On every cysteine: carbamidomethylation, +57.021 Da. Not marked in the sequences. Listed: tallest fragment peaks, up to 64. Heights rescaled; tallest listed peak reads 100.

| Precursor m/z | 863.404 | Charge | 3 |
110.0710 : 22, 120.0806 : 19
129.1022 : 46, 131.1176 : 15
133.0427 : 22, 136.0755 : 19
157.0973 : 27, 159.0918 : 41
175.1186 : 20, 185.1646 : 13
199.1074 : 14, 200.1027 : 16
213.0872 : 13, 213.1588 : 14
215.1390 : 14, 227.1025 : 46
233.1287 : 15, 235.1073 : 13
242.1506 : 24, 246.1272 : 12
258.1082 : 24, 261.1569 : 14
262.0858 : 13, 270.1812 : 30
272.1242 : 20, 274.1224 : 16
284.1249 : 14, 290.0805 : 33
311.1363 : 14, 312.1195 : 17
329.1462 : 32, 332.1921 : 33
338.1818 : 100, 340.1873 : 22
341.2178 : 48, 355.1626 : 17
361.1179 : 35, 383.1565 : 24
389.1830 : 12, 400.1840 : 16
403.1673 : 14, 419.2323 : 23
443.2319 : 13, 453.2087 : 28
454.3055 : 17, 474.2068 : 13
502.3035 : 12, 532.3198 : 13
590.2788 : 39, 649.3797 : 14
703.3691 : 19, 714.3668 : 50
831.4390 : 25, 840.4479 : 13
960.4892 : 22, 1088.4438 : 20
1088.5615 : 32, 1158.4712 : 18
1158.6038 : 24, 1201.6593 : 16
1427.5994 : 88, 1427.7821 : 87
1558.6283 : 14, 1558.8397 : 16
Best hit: GVLCEAQEAAMPEIQEQIHDYR with an M+1 precursor (highly likely)
PTMs: only the fixed ones
Monoisotopic mass: 2586.1843 Da
Intensity explained: 30%
Backbone bonds with an ion: 5 of 21
Taxon: Homo sapiens
Measured neutral mass: 2587.190 Da (M+1 peak)
Fragment matches:
110.0710 : 22 Imm-H, 120.0806 : 19 none
129.1022 : 46 a2, 131.1176 : 15 none
133.0427 : 22 Imm-C(cam), 136.0755 : 19 Imm-Y
157.0973 : 27 b2, 159.0918 : 41 none
175.1186 : 20 y1, 185.1646 : 13 none
199.1074 : 14 none, 200.1027 : 16 none
213.0872 : 13 none, 213.1588 : 14 none
215.1390 : 14 none, 227.1025 : 46 none
233.1287 : 15 none, 235.1073 : 13 none
242.1506 : 24 none, 246.1272 : 12 none
258.1082 : 24 none, 261.1569 : 14 none
262.0858 : 13 none, 270.1812 : 30 b3
272.1242 : 20 internal EAA, 274.1224 : 16 internal AAM
284.1249 : 14 none, 290.0805 : 33 none
311.1363 : 14 internal EAQ-H2O, 312.1195 : 17 none
329.1462 : 32 internal EAQ, 332.1921 : 33 none
338.1818 : 100 y2, 340.1873 : 22 internal PEI
341.2178 : 48 none, 355.1626 : 17 none
361.1179 : 35 internal CEA, 383.1565 : 24 none
389.1830 : 12 none, 400.1840 : 16 internal AQEA
403.1673 : 14 internal LCE, 419.2323 : 23 none
443.2319 : 13 none, 453.2087 : 28 y3
454.3055 : 17 none, 474.2068 : 13 none
502.3035 : 12 none, 532.3198 : 13 none
590.2788 : 39 none, 649.3797 : 14 none
703.3691 : 19 none, 714.3668 : 50 none
831.4390 : 25 none, 840.4479 : 13 none
960.4892 : 22 none, 1088.4438 : 20 none
1088.5615 : 32 none, 1158.4712 : 18 none
1158.6038 : 24 none, 1201.6593 : 16 none
1427.5994 : 88 none, 1427.7821 : 87 none
1558.6283 : 14 none, 1558.8397 : 16 none

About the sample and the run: Taxonomy: Homo sapiens. Recorded for this sample: clinical group: histologically normal; time: adult; material: adrenal gland; extract: SDS-PAGE gel protein fractionation; method: gel fractionation, LTQ Orbitrap Elite; fraction: 05. Digestion: trypsin. Fragmentation technique: HCD.